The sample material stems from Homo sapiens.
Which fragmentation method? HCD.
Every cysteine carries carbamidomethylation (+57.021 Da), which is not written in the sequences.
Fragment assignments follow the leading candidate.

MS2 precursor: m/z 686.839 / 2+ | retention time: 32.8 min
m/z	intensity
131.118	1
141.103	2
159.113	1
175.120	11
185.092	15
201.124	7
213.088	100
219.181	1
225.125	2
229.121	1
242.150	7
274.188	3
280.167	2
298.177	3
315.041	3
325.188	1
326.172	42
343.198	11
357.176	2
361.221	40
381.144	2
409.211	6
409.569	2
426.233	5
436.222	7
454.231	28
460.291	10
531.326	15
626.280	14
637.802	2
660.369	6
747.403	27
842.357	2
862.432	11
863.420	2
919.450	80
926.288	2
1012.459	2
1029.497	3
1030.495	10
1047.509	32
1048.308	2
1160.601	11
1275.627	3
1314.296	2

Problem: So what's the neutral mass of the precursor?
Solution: First m/z − 1.00728, then × 2: 1371.663 Da.

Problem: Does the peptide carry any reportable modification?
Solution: Negative.

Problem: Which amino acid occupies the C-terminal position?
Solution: R = arginine.

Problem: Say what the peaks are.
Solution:
mz,ion
175.120,y1
185.092,a2
201.124,internal DI-28
213.088,b2
229.121,internal DI
242.150,internal IQ
274.188,y2
298.177,a3
326.172,b3
357.176,internal DIQ
361.221,y3
436.222,b4-18
454.231,b4
460.291,y4
531.326,y5
626.280,b6
660.369,y6
747.403,y7
842.357,b8
862.432,y8
919.450,y9
1012.459,b10
1029.497,y10-18
1047.509,y10
1160.601,y11
1275.627,y12

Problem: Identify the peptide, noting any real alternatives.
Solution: PDIQGDSEAVSVR - confident